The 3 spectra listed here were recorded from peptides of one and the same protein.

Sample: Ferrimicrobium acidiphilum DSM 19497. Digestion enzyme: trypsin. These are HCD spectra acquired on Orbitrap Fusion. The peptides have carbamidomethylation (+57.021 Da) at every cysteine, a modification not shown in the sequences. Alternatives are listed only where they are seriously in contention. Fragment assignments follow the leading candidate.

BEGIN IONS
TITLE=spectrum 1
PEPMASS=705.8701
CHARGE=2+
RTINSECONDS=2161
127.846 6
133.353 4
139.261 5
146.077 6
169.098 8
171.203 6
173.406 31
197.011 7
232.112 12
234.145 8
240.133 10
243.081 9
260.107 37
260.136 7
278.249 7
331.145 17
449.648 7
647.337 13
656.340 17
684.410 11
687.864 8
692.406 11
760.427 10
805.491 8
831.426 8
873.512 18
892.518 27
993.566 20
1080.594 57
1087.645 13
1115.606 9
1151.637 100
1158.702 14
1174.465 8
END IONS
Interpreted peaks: y2 at 234.15, y6 at 692.41, y7 at 805.49, y8 at 892.52, y9 at 993.57, y10 at 1080.59, y11 at 1151.64, y12^2+ at 656.34, b2 at 260.11, b3 at 331.15, y12-H2O^2+ at 647.34, a2 at 232.11
Ranking:
1. VCASTSLTMLISK (confidence 0.99)

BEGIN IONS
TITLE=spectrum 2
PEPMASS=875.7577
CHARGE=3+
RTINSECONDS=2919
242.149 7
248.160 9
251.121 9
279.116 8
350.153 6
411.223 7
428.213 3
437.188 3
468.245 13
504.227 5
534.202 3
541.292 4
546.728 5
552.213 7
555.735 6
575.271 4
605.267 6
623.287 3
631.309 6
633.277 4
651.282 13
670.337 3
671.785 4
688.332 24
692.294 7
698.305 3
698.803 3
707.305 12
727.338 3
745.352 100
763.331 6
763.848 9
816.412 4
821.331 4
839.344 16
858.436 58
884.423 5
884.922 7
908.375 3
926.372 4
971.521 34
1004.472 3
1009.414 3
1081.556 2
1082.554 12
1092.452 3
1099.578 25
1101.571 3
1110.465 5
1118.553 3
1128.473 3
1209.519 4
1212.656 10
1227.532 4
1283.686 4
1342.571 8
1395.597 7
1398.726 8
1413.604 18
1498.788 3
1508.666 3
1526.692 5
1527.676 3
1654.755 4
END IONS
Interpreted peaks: y2 at 248.16, y3 at 411.22, y4 at 468.25, y5 at 631.31, y6 at 688.33, y7 at 745.35, y8 at 858.44, y9 at 971.52, y10 at 1099.58, y11 at 1212.66, y12 at 1283.69, y13 at 1398.73, b2 at 279.12, b3 at 350.15, b4 at 437.19, b5 at 552.21, b6 at 651.28, b8 at 839.34, b9 at 926.37, b11 at 1128.47, b12 at 1227.53, b13 at 1342.57, b14 at 1413.60, b15 at 1526.69, b16 at 1654.76, y7-H2O at 727.34, y10-NH3 at 1082.55, y10-H2O^2+ at 541.29, b5-H2O at 534.20, b6-H2O at 633.28, b8-H2O at 821.33, b9-H2O at 908.38, b10-H2O at 1009.41, b11-H2O at 1110.47, b12-H2O at 1209.52, b14-H2O at 1395.60, b15-H2O at 1508.67, a2 at 251.12, a6 at 623.29, int LQ at 242.15, int DALQ at 428.21
Ranking:
1. MFASDVGMSTTVDALQLLGGYGYTK (confidence 0.99)

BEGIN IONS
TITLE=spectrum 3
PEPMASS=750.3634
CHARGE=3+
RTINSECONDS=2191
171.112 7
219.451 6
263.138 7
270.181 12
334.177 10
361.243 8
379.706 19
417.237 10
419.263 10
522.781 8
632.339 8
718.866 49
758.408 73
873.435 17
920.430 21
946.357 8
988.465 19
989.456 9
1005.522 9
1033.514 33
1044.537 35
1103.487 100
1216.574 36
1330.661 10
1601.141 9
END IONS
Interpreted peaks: y3 at 361.24, y7 at 758.41, y7^2+ at 379.71, y8 at 873.44, y9 at 988.47, y10 at 1103.49, y11 at 1216.57, b2 at 171.11, b3 at 270.18, b6 at 632.34, b8 at 920.43, b9 at 1033.51, a9 at 1005.52, int VY at 263.14
Ranking:
1. GLVYQACQLIDDDPDGQLTK (confidence 0.99)

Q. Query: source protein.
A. Acyl-CoA dehydrogenase (acdA3, A0A0D8FWK1).

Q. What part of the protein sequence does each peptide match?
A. VCASTSLTMLISK (100-112), GLVYQACQLIDDDPDGQLTK (316-335), MFASDVGMSTTVDALQLLGGYGYTK (342-366).

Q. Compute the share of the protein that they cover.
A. They account for 58 of the protein's 402 residues (14%).